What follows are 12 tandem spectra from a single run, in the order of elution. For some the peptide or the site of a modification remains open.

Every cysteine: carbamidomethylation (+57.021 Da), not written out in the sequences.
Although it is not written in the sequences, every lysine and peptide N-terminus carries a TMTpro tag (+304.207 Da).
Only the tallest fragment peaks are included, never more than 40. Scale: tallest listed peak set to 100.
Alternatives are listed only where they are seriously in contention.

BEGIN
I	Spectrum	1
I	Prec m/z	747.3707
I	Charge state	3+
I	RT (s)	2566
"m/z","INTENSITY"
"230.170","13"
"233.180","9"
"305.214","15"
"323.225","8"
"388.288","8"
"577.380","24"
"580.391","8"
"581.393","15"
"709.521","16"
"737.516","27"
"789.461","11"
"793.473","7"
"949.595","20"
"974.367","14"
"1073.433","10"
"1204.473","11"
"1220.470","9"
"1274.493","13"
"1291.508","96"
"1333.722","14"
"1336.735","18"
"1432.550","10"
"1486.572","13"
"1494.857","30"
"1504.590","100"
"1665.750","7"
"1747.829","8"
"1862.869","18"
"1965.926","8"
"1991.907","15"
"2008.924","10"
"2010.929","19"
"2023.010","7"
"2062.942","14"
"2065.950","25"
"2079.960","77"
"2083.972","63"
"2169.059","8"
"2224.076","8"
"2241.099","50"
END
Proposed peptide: KPDSMVTNSSTENEA and a sodium ion in place of a proton (+21.982 Da), position not fixed by the fragments
Confidence in the match: low
Identified fragments:
y9 974.37
y10 1073.43
y11 1204.47
y12 1291.51
b1 737.52
b3 949.60
y14-NH3 1486.57
a1 709.52
whole tag 305.21

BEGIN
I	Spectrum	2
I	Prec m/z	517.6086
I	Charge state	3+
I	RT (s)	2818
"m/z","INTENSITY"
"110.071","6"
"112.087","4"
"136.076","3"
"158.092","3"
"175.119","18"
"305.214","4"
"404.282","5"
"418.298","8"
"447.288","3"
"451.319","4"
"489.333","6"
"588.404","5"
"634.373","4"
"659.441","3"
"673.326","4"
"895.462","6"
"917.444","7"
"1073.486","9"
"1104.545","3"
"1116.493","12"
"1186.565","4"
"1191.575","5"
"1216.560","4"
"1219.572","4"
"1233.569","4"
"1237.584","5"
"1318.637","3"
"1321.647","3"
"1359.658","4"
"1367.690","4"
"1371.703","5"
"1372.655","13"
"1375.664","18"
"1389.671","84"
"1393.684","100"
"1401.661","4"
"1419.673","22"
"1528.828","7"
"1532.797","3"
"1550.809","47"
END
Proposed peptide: ISEQTYQLSR plus a sodium ion in place of a proton (+21.982 Da), site not determined
Confidence in the match: low
Identified fragments:
y1 175.12
y7 895.46
b1 418.30
y1-NH3 158.09
y9-NH3 1116.49
b9-NH3 1359.66
parent 1550.81
immonium R-NH3 112.09
immonium Y 136.08
whole tag 305.21

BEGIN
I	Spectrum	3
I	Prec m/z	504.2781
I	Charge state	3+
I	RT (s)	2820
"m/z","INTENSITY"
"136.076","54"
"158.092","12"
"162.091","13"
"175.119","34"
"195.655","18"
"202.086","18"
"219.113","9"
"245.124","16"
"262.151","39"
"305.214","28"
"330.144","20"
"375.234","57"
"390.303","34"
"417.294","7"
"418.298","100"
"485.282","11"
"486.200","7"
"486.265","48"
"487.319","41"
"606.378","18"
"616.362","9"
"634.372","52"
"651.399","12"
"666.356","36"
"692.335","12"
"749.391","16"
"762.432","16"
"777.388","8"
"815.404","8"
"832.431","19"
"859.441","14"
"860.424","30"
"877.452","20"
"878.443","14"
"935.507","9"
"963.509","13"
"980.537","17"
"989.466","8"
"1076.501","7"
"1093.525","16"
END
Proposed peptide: no reliable match

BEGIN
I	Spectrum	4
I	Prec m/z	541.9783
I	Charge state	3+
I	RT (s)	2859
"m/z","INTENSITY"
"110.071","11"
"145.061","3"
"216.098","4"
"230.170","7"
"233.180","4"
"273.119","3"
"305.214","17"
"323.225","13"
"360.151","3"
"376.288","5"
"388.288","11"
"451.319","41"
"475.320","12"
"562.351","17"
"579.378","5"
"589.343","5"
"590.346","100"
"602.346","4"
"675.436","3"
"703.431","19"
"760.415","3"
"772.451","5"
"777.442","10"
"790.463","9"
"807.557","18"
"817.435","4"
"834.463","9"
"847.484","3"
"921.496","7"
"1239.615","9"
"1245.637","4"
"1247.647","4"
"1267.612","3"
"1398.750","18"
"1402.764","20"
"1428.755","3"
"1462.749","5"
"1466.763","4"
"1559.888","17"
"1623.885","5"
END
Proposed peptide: VADISGDT[-18.0106]QK
Confidence in the match: low
Other contenders: VADISGD[-18.0106]TQK [very low]
The doubt is over which residue is modified.
Source protein: Staphylococcal nuclease domain-containing protein 1 (Snd1, Q66X93)
Protein's organism: Rattus norvegicus
Identified fragments (best match):
y1 451.32
y2 579.38
y4 777.44
y5 834.46
y6 921.50
b2 475.32
b3 590.35
b4 703.43
b5 790.46
b6 847.48
y4-NH3 760.42
y5-NH3 817.44
b5-H2O 772.45
a1 376.29
a3 562.35
a4 675.44
internal-SG 145.06
whole tag 305.21

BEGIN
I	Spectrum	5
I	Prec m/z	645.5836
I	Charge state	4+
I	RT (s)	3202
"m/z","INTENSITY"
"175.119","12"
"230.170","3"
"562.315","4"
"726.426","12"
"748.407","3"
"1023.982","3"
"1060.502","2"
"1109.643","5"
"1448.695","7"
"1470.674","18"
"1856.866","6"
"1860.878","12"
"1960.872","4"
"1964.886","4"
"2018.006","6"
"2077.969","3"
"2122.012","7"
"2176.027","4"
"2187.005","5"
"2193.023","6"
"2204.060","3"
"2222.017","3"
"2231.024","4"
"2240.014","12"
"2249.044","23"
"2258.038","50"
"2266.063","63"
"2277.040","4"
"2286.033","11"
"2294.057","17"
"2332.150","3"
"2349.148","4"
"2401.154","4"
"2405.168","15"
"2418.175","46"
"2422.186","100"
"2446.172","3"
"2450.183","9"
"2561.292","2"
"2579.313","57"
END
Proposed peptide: AADKDNCFATEGPNLVAR and a sodium ion in place of a proton (+21.982 Da), position not fixed by the fragments
Confidence in the match: low
Identified fragments:
y1 175.12
y7 726.43
y13 1448.70
y15 2018.01
y17 2204.06
b3 562.32
b14 2122.01
parent 2579.31

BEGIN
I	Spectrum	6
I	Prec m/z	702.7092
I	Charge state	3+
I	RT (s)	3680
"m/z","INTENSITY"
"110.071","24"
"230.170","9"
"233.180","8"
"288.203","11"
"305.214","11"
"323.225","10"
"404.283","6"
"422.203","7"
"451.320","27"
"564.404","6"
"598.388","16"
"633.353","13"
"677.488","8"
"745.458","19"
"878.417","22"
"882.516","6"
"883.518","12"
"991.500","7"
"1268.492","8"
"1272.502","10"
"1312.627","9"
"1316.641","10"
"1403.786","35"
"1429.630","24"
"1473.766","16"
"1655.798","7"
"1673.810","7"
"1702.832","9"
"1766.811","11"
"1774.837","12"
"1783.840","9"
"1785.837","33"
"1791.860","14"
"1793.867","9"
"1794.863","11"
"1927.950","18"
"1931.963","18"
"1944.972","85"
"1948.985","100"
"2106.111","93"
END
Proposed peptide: VNDVCTNGQDLIK plus a sodium ion in place of a proton (+21.982 Da), site not determined
Confidence in the match: low
Identified fragments:
y1 451.32
y2 564.40
y3 677.49
y10 1473.77
y12 1702.83
b1 404.28
b3 633.35
b10 1429.63
b12 1655.80
parent 2106.11
whole tag 305.21

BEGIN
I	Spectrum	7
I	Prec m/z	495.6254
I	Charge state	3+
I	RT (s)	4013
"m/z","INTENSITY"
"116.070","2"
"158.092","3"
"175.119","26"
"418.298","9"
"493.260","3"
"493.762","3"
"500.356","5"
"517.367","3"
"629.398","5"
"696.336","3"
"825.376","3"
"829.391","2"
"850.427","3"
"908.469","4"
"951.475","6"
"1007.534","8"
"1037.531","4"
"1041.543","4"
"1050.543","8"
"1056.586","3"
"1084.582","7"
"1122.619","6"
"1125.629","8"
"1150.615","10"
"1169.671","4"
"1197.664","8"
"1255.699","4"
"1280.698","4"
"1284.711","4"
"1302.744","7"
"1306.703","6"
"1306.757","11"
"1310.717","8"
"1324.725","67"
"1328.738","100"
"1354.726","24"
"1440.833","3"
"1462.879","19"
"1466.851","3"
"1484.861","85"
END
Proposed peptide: IVTSEEVIIR, carrying a sodium ion in place of a proton (+21.982 Da) at an undetermined site
Confidence in the match: fairly high
Source protein: Neuroplastin (Nptn, P97546)
Protein's organism: Rattus norvegicus
Identified fragments:
y1 175.12
y4 500.36
y5 629.40
b1 418.30
b2 517.37
b7 1084.58
b8 1197.66
y1-NH3 158.09
y7-NH3 850.43
y8-NH3 951.48
y9-NH3 1050.54
a7 1056.59
a8 1169.67
parent 1484.86

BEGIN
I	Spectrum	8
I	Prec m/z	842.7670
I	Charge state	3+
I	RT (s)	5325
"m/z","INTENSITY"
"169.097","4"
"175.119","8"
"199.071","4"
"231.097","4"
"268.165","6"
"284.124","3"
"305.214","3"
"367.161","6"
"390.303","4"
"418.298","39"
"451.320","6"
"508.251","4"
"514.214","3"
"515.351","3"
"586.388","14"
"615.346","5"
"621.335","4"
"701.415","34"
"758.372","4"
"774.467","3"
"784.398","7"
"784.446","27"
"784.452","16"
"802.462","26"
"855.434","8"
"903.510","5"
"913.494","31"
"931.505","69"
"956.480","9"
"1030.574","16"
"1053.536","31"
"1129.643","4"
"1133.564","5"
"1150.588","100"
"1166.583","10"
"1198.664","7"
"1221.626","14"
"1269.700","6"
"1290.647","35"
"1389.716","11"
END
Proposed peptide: unknown

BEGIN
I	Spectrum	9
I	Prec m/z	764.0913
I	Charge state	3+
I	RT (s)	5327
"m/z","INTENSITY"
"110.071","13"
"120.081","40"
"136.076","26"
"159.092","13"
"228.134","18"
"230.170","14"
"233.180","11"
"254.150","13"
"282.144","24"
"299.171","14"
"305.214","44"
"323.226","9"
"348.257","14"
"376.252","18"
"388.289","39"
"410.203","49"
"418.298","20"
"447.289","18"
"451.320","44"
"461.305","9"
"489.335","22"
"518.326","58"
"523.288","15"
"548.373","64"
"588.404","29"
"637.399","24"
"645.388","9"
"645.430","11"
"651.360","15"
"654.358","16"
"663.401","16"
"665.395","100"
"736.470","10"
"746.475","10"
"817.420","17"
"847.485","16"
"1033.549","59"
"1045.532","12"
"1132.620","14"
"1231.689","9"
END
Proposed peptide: IAVGSDADVVIWD[-18.0106]PDK
Confidence in the match: medium
Identified fragments:
y1 451.32
y3 663.40
b1 418.30
b2 489.34
b3 588.40
b4 645.43
b6 847.49
b8 1033.55
b9 1132.62
b10 1231.69
y3-H2O 645.39
internal-AVG 228.13
immonium W 159.09
whole tag 305.21

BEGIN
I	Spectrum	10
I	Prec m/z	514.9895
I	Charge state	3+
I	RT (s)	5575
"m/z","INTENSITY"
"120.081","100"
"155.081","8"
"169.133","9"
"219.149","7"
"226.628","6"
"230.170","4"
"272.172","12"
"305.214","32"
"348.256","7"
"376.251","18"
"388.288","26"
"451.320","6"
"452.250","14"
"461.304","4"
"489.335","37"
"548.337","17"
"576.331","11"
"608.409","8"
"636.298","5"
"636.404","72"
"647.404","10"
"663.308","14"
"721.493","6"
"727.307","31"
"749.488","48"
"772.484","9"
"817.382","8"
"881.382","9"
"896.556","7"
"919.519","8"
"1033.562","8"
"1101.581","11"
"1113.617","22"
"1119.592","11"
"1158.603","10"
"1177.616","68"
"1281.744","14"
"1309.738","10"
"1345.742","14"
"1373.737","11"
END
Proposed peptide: AIFLFVD[-18.0106]K
Confidence in the match: fairly high
Modifications: dehydration on D7
Mass error: -0.0 ppm
Identified fragments:
y1 451.32
y2 548.34
y3 647.40
b1 376.25
b2 489.34
b3 636.40
b4 749.49
b5 896.56
a1 348.26
a3 608.41
a4 721.49
immonium F 120.08
whole tag 305.21

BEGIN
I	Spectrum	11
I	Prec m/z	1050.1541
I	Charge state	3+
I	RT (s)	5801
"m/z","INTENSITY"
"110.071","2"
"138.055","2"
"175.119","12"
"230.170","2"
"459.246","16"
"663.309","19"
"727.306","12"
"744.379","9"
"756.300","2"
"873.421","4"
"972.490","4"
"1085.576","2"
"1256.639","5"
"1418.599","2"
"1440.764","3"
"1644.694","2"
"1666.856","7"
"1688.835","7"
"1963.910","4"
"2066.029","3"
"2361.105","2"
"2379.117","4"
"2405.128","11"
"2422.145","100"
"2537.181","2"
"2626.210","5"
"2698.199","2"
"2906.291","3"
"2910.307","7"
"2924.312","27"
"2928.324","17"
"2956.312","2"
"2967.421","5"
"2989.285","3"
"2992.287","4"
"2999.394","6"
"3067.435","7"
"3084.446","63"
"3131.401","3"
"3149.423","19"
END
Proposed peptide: M[+15.9949]CDPGMTAFEPEALGNLVEGLDFHR, carrying a sodium ion in place of a proton (+21.982 Da) at an undetermined site
Confidence in the match: low
Identified fragments:
y1 175.12
y3 459.25
y6 744.38
y7 873.42
y8 972.49
y9 1085.58
y11 1256.64
y13 1440.76
y15 1666.86
y22 2422.15
y23 2537.18
b3 727.31
y22-NH3 2405.13
b3-CH4SO 663.31
b10-CH4SO 1418.60
b12-CH4SO 1644.69
b22-CH4SO 2626.21
b24-H2O 2956.31
immonium H 110.07

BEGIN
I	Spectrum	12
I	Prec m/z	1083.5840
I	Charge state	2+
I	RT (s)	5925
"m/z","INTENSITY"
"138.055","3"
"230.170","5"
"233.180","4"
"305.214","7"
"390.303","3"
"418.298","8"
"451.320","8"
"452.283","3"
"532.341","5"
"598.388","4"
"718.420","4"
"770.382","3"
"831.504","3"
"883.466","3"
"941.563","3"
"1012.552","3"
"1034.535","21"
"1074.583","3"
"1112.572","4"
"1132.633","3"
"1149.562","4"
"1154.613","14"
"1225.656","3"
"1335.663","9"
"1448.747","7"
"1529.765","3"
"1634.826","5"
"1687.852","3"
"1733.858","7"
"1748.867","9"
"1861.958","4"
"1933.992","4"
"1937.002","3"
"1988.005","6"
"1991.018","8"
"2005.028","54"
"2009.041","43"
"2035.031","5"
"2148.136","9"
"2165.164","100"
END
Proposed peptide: LNWLSVDFNNWK and a sodium ion in place of a proton (+21.982 Da), position not fixed by the fragments
Confidence in the match: fairly high
Identified fragments:
y1 451.32
y5 1012.55
y6 1149.56
y8 1335.66
y9 1448.75
y10 1634.83
y11 1748.87
b1 418.30
b2 532.34
b3 718.42
b4 831.50
b7 1154.61
b10 1529.77
a1 390.30
parent-H2O 2+ 1074.58
whole tag 305.21

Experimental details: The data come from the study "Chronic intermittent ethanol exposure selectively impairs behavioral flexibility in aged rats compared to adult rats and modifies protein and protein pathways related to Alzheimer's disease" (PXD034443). Organism: Rattus norvegicus. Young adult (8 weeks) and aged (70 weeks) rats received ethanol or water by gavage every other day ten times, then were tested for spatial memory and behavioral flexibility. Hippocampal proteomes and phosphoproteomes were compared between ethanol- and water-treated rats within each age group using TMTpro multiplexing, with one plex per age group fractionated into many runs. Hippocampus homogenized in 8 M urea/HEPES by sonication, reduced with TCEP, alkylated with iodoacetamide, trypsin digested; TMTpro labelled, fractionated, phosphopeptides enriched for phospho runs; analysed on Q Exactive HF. Digestion: trypsin. The measurements were made on Q Exactive HF.